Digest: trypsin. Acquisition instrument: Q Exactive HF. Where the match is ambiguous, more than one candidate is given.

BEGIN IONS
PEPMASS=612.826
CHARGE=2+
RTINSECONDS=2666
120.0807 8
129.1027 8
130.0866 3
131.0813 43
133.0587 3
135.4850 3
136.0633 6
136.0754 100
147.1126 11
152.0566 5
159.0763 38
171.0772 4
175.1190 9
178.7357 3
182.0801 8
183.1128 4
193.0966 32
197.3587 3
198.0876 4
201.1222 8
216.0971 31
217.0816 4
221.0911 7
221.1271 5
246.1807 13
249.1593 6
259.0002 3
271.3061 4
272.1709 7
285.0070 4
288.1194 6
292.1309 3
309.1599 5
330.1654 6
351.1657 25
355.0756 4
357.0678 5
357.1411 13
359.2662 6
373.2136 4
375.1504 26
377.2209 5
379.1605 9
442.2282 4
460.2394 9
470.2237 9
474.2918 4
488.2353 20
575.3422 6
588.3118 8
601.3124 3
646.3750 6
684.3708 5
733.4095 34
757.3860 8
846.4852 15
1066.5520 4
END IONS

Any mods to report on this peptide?
No, there is none to report.

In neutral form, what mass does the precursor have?
The m/z less the proton mass (1.00728), all multiplied by 2, is 1223.637 Da.

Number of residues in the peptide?
12 amino acid residues.

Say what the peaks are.
147.1126 y1 +K; 246.1807 y2 +V; 359.2662 y3 +I; 474.2918 y4 +D; 575.3422 y5 +T; 646.3750 y6 +A; 733.4095 y7 +S; 846.4852 y8 +I; 159.0763 b2 +SA; 216.0971 b3 +G; 379.1605 b4 +Y; 129.1027 y1-H2O; 130.0866 y1-NH3; 198.0876 b3-H2O; 131.0813 a2; 351.1657 a4; 183.1128 int(IS-H2O); 193.0966 int(GY-CO); 201.1222 int(IS); 217.0816 int(TD); 221.0911 int(GY); 288.1194 int(ATD); 292.1309 int(AGY); 330.1654 int(TDI); 375.1504 int(SATD); 136.0754 Y immonium

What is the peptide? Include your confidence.
  SAGYISATDIVK, secure

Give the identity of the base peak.
m/z 136.0754 = Y immonium; the immonium ion of tyrosine.

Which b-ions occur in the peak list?
b2, b3 and b4.

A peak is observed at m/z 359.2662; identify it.
The signal at m/z 359.2662 is annotated y3: the last 3 residues (IVK), charge 1+.